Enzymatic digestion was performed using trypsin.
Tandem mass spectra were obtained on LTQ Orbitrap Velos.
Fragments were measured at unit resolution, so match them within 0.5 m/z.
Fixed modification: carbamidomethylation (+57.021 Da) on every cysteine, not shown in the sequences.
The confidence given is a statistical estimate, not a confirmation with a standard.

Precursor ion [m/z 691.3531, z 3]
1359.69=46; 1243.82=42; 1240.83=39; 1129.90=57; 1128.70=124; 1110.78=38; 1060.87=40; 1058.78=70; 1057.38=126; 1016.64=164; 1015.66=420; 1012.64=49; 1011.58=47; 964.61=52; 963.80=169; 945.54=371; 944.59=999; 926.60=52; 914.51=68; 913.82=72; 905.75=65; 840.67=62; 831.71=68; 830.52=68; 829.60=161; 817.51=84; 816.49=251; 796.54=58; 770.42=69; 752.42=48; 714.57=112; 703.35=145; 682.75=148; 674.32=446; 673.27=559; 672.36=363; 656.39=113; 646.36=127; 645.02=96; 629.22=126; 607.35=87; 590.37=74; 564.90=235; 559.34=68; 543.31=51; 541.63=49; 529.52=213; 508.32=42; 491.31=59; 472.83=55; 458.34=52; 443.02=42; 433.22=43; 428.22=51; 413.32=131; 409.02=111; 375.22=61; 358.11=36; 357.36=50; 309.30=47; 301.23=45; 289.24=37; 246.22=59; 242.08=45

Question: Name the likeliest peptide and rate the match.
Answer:
  DM[+15.9949]VDLLLQLADDPELEVK - 99%

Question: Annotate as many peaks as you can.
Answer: [(246.22, "y2"), (309.30, "y5^2"), (357.36, "y3-H2O"), (375.22, "y3"), (409.02, "b7^2"), (508.32, "y9^2"), (529.52, "b9^2"), (564.90, "y10^2 or b10^2"), (590.37, "b5"), (629.22, "y11^2"), (703.35, "b6"), (714.57, "y6"), (816.49, "b7"), (817.51, "b7 isotope"), (829.60, "y7"), (830.52, "y7 isotope"), (840.67, "b15-H2O^2"), (905.75, "y16^2"), (944.59, "y8 or b8"), (963.80, "b17^2"), (1015.66, "y9"), (1016.64, "y9 isotope"), (1128.70, "y10 or b10"), (1243.82, "b11")]